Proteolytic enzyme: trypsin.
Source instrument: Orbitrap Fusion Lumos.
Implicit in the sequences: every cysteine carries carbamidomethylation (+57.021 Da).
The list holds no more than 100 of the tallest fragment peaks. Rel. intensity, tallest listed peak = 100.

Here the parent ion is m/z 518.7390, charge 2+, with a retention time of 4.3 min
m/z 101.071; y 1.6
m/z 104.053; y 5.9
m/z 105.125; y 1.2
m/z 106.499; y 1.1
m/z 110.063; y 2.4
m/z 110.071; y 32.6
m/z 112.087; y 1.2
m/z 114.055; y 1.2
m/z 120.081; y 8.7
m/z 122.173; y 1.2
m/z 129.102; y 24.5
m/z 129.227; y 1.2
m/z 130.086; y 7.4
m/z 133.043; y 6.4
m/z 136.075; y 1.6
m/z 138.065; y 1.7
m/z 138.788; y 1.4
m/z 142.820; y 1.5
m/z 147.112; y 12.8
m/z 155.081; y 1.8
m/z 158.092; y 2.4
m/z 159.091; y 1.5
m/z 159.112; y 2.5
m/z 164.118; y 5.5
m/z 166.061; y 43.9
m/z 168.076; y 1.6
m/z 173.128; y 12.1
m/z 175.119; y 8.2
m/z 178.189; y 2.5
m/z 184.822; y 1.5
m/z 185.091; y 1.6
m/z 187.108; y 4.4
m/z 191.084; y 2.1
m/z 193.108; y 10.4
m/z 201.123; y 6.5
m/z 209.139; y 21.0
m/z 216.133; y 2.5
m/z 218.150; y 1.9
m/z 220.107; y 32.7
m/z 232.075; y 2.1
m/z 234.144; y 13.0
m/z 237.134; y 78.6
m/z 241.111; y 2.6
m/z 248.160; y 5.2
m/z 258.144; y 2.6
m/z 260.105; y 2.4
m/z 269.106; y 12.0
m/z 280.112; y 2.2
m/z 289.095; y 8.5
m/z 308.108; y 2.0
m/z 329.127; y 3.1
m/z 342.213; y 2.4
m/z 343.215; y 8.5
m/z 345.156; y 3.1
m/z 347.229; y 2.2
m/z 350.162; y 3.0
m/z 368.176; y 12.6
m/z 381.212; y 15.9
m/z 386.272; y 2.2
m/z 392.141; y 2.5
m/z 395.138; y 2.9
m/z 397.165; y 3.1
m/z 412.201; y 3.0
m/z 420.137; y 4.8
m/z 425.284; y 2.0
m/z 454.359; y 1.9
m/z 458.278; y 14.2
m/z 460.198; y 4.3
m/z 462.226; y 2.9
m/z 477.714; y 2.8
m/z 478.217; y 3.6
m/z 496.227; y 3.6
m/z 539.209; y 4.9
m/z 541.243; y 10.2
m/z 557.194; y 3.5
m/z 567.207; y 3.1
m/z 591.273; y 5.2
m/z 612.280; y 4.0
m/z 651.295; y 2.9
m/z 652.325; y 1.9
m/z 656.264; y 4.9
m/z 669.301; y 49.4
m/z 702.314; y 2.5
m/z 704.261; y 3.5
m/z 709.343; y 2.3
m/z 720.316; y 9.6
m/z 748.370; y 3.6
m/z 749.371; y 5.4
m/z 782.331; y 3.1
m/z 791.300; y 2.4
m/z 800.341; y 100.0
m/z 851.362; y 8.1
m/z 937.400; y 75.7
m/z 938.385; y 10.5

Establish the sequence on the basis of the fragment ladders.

The precursor's neutral mass is 1035.463 Da, given m/z 518.7390 and charge 2+.

y ions read from the C-terminal end; the starting point is water plus a proton (19.018):
y1 147.112: +128.094 = K
y2 234.144: +87.032 = S
y3 381.212: +147.068 = F
y4 541.243: +160.031 = C(+57.02)
y5 612.280: +71.037 = A
y6 669.301: +57.021 = G
y7 800.341: +131.040 = M
y8 937.400: +137.059 = H
Going from the last y ion to the whole peptide (MH+): 99.07 = V

With a proton (1.007) as the starting point, the b ladder from the N-terminus reads:
b2 237.134: +236.127 = a mass that would fit H + V
b3 368.176: +131.042 = M
b ion 656.264: +288.088 = a mass that would fit C(+57.02) + Q
Delta mass, final b ion to full peptide (MH+ minus water): 362.20 = an unresolved gap

The sequence assigned to this spectrum is VHMGACFSK, and its computed mass is 1035.463 Da.

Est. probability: 0.99
Peaks accounted for:
- 147.112: y1
- 234.144: y2
- 381.212: y3
- 541.243: y4
- 612.280: y5
- 669.301: y6
- 800.341: y7
- 937.400: y8
- 237.134: b2
- 368.176: b3
- 656.264: b6
- 129.102: y1-H2O
- 130.086: y1-NH3
- 216.133: y2-H2O
- 651.295: y6-H2O
- 782.331: y7-H2O
- 460.198: y8-H2O²⁺
- 350.162: b3-H2O
- 209.139: a2
- 232.075: AC internal
- 241.111: HM-CO internal
- 260.105: MGA internal
- 269.106: HM internal
- 280.112: CF-CO internal
- 289.095: GAC internal
- 308.108: CF internal
- 395.138: CFS internal
- 397.165: HMGA internal
- 420.137: MGAC internal
- 104.053: imm M
- 110.071: imm H
- 120.081: imm F
- 133.043: imm C(cam)